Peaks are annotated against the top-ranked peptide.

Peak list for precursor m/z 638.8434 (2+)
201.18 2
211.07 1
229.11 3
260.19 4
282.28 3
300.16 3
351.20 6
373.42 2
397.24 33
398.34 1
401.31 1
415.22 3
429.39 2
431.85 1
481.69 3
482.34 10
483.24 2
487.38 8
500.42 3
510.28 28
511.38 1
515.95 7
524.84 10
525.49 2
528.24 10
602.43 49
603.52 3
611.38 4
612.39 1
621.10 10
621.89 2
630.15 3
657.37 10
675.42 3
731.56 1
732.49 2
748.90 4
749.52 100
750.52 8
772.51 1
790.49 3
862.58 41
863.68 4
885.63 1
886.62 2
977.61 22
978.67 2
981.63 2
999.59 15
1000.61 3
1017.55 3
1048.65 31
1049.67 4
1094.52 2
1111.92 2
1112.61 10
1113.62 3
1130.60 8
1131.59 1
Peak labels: 260.19 [y2 +LK], 487.38 [y4 +NI], 602.43 [y5 +D], 749.52 [y6 +F], 862.58 [y7 +L], 977.61 [y8 +D], 1048.65 [y9 +A], 524.84 [y9^2], 229.11 [b2 +EV], 300.16 [b3 +A], 415.22 [b4 +D], 528.24 [b5 +L], 675.42 [b6 +F], 790.49 [b7 +D], 1017.55 [b9 +NI], 1130.60 [b10 +L], 515.95 [y9-H2O^2], 282.28 [b3-H2O], 397.24 [b4-H2O], 510.28 [b5-H2O], 657.37 [b6-H2O], 999.59 [b9-H2O], 1112.61 [b10-H2O], 201.18 [a2], 500.42 [a5], 398.34 [b4-H2O isotope], 511.38 [b5-H2O isotope], 603.52 [y5 isotope], 750.52 [y6 isotope], 863.68 [y7 isotope], 978.67 [y8 isotope], 1049.67 [y9 isotope], 1131.59 [b10 isotope]
Possible peptides:
1) EVADLFDNILK (99%)
Chemical formula: C58H93N13O19 | Mass error: +0.9 ppm | Share of listed intensity explained: 85% | Bond coverage: 8 of 10 | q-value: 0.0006 | From protein: PmbA protein (SAMN02745229_01035, A0A1M5WJE8) | Location: 6-16 | Species: Butyrivibrio fibrisolvens | Neutral mass: 1275.672 Da | Residues whose order the peaks leave open: E1-V2, N8-I9

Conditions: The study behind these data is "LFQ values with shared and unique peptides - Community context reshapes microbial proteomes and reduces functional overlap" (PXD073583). Recorded for this sample: medium: YCFA medium. Protein cleavage by trypsin. Peptides were fragmented with CID. Fragment masses are of low resolution, good to about 0.5 m/z.